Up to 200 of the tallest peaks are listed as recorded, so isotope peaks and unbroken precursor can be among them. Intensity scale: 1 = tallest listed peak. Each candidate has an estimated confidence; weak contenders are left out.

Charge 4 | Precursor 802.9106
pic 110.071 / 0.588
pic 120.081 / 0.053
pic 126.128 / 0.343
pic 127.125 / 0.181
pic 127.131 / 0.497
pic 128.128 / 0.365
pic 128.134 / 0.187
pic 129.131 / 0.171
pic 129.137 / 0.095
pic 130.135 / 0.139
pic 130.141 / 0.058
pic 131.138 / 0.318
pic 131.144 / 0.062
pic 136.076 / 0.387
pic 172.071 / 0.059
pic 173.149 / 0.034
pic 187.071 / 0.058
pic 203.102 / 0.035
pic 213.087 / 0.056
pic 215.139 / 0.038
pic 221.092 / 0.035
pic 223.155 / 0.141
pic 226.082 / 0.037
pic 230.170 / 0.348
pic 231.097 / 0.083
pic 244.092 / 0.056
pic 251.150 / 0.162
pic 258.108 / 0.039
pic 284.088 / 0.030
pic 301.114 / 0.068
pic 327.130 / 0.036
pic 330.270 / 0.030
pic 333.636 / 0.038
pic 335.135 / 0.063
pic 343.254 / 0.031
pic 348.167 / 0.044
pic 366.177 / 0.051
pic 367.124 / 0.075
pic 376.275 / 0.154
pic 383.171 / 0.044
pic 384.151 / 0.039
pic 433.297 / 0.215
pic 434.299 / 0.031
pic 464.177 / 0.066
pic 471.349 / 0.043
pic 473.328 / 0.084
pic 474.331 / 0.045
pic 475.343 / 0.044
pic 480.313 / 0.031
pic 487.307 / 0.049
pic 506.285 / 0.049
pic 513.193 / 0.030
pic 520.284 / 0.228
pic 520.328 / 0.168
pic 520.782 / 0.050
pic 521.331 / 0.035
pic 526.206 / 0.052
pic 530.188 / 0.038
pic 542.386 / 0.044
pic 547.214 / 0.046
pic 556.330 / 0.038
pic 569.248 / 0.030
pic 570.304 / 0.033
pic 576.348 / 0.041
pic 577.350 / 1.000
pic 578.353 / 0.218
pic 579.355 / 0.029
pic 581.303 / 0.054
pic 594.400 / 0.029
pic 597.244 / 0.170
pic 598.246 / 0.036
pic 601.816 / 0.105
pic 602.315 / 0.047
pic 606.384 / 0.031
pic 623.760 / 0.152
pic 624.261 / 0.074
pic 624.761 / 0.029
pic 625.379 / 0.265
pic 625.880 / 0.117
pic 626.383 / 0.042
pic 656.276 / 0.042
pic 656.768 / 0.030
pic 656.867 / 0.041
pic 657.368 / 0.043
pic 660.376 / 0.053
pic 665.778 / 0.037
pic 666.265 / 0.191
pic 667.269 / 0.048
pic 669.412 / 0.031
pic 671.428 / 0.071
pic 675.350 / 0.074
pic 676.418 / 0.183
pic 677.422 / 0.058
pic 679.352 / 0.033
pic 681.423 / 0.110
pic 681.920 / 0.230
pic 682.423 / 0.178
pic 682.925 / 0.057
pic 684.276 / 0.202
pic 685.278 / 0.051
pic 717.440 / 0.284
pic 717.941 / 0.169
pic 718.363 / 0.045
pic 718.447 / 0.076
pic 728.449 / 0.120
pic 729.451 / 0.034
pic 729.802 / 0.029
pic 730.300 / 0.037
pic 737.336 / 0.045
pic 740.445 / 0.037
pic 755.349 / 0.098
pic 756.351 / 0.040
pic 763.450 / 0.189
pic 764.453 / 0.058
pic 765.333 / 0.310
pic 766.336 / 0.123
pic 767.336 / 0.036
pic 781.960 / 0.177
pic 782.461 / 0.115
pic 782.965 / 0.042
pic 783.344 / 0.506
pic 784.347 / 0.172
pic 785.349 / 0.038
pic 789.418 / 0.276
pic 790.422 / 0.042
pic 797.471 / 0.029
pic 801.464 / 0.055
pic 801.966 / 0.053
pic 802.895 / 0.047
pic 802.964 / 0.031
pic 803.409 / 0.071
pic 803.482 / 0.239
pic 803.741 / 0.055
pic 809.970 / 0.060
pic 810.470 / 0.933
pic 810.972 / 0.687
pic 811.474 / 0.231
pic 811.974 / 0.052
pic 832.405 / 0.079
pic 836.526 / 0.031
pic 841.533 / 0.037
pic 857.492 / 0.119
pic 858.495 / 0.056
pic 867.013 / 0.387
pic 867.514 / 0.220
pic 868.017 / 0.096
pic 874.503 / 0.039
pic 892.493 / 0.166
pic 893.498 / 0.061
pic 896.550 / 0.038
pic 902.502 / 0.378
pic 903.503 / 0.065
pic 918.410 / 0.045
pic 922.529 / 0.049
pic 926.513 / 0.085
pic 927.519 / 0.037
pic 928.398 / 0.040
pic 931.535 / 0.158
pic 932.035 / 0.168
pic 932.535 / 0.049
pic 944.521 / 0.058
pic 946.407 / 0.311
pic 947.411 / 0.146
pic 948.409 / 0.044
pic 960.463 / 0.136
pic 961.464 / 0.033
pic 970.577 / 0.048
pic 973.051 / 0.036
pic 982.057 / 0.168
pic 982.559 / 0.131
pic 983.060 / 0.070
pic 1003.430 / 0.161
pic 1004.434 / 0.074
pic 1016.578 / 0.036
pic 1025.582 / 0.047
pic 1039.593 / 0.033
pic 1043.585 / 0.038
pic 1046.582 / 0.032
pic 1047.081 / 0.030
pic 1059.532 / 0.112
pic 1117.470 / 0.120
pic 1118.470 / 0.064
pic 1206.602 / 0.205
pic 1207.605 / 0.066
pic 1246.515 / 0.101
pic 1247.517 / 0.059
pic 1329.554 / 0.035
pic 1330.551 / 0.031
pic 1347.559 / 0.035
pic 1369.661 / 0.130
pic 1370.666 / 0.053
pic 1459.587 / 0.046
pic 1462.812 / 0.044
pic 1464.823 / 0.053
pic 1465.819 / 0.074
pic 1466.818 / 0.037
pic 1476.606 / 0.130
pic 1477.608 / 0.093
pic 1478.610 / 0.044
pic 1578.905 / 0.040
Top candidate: HIDC(cam)ASVYGNETEIGEALK(tmt)ESVGSGK(tmt), very high, 99%
Modified residues: carbamidomethylation on C4, a TMT 6/10/11-plex tag on K19 and a TMT 6/10/11-plex tag on K26
Monoisotopic mass: 3207.6124 Da
Error: +0.3 ppm
Bond coverage: 24 of 25
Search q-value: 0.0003
Fragment matches: 110.071 imm H, 126.128 reporter ion, 127.125 reporter ion, 127.131 reporter ion, 128.128 reporter ion, 128.134 reporter ion, 129.131 reporter ion, 129.137 reporter ion, 130.135 reporter ion, 130.141 reporter ion, 131.138 reporter ion, 131.144 reporter ion, 136.076 imm Y, 172.071 int. GN, 187.071 int. GE, 203.102 int. ET-CO, 213.087 int. ET-H2O, 221.092 int. YG, 223.155 a2, 226.082 int. NE-H2O, 230.170 whole tag, 231.097 int. ET, 244.092 int. NE, 251.150 b2, 258.108 int. GEA, 301.114 int. GNE, 333.636 b6-H2O(2+), 335.135 int. YGN, 348.167 b3-H2O, 366.177 b3, 376.275 y1, 383.171 b7-H2O(2+), 433.297 y2, 434.299 y2 iso1, 464.177 int. YGNE, 471.349 int. LK(tmt), 487.307 int. K(tmt)E, 520.328 y3, 521.331 y3 iso1, 526.206 b4, 542.386 int. ALK(tmt), 569.248 a5, 577.350 y4, 578.353 y4 iso1, 579.355 y4 iso2, 597.244 b5, 598.246 b5 iso1, 623.760 b11(2+), 624.261 b11(2+) iso1, 624.761 b11(2+) iso2, 625.379 y8(2+), 625.880 y8(2+) iso1, 626.383 y8(2+) iso2, 666.265 b6-H2O, 667.269 b6-H2O iso1, 671.428 int. EALK(tmt), 676.418 y5, 677.422 y5 iso1, 681.920 y9(2+), 682.423 y9(2+) iso1, 682.925 y9(2+) iso2, 684.276 b6, 685.278 b6 iso1, 717.440 y10(2+), 717.941 y10(2+) iso1, 718.447 y10(2+) iso2, 729.802 b13-H2O(2+), 730.300 b13-H2O(2+) iso1, 755.349 a7, 756.351 a7 iso1, 763.450 y6, 764.453 y6 iso1, 765.333 b7-H2O, 766.336 b7-H2O iso1, 767.336 b7-H2O iso2, 781.960 y11(2+), 782.461 y11(2+) iso1, 782.965 y11(2+) iso2, 783.344 b7, 784.347 b7 iso1, 785.349 b7 iso2, 810.470 y12(2+), 810.972 y12(2+) iso1, 811.474 y12(2+) iso2, 811.974 y12(2+) iso3, 867.013 y13(2+), 867.514 y13(2+) iso1, 868.017 y13(2+) iso2, 892.493 y7, 893.498 y7 iso1, 918.410 a8, 922.529 y14-H2O(2+), 928.398 b8-H2O, 931.535 y14(2+), 932.035 y14(2+) iso1, 932.535 y14(2+) iso2, 946.407 b8, 947.411 b8 iso1, 948.409 b8 iso2, 973.051 y15-H2O(2+), 982.057 y15(2+), 982.559 y15(2+) iso1, 983.060 y15(2+) iso2, 1003.430 b9, 1004.434 b9 iso1, 1046.582 y16(2+), 1047.081 y16(2+) iso1, 1117.470 b10, 1118.470 b10 iso1, 1246.515 b11, 1247.517 b11 iso1, 1329.554 b12-H2O, 1330.551 b12-H2O iso1, 1347.559 b12, 1459.587 b13-NH3, 1476.606 b13, 1477.608 b13 iso1, 1478.610 b13 iso2

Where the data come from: Sampled organism(s): Mus musculus. Experimental condition: strain: C57BL/6N; sex: male and female mixed in TMT set. Proteins were cut into peptides with trypsin. MS2 spectra: HCD, acquired on Orbitrap Exploris 240.